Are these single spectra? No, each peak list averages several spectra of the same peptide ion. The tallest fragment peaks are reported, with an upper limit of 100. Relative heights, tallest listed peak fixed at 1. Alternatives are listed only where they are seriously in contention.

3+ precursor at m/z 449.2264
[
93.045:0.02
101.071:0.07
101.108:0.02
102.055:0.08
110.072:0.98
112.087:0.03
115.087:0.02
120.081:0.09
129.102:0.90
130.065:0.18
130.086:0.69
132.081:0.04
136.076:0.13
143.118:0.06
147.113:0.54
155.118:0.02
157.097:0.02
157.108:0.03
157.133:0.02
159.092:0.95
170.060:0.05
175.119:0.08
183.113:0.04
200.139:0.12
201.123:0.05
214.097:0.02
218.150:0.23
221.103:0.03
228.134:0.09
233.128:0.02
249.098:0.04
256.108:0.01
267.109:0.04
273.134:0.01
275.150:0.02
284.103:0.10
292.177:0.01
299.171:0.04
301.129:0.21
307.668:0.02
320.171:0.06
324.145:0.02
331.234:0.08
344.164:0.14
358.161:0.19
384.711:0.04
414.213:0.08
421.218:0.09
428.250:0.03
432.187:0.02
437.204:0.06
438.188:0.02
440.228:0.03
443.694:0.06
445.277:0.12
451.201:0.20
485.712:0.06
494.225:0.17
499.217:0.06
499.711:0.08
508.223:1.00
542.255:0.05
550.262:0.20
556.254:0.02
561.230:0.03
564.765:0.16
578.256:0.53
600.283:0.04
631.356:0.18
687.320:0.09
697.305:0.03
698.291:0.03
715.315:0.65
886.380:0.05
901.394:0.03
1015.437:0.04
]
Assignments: b(7)++ (508.223) | Imm-H (110.072) | Imm-W (159.092) | y(1)-H2O (129.102) | y(1)-NH3 (130.086) | b(5) (715.315) | y(1) (147.113) | b(4) (578.256) | y(2) (218.150) | int. WN (301.129) | b(6)++ (451.201) | a(4) (550.262) | b(5)++ (358.161) | y(5) (631.356) | b(8)++ (564.765) | Imm-Y (136.076) | y(4) (445.277) | y(2)-H2O (200.139) | int. NL (228.134) | a(5) (687.320) | a(3) (421.218) | y(3) (331.234) | int. WNL (414.213) | Imm-E (102.055) | b(7)-NH3++ (499.711) | b(7)-H2O++ (499.217) | b(2) (320.171) | y(2)-NH3 (201.123) | int. EH-H2O (249.098) | int. EH (267.109) | y(6)++ (384.711) | b(9)++ (600.283) | int. NLA (299.171) | b(7) (1015.437) | b(6) (901.394) | b(5)-NH3 (698.291) | y(4)-NH3 (428.250) | y(7)-H2O++ (440.228) | b(4)-NH3 (561.230) | b(5)-H2O (697.305) | Imm-R-NH3 (112.087) | b(8)-NH3++ (556.254) | Imm-K (101.108) | int. HW (324.145) | int. HWN (438.188) | y(5)-NH3++ (307.668) | b(3)-NH3 (432.187) | int. WN-CO (273.134) | a(2) (292.177)
Rank 1: RYEEHWNLAK [secure]
Mods: none; Elemental formula: C61H88N18O17; Monoisotopic mass: 1344.6575 Da; Source protein: Phenylalanine--tRNA ligase beta subunit (pheT, P07395); Residues: 600-609; Taxon: Escherichia coli; Residues whose order the peaks leave open: R1-Y2

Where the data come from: The sample was taken from Escherichia coli. Fragmented by HCD.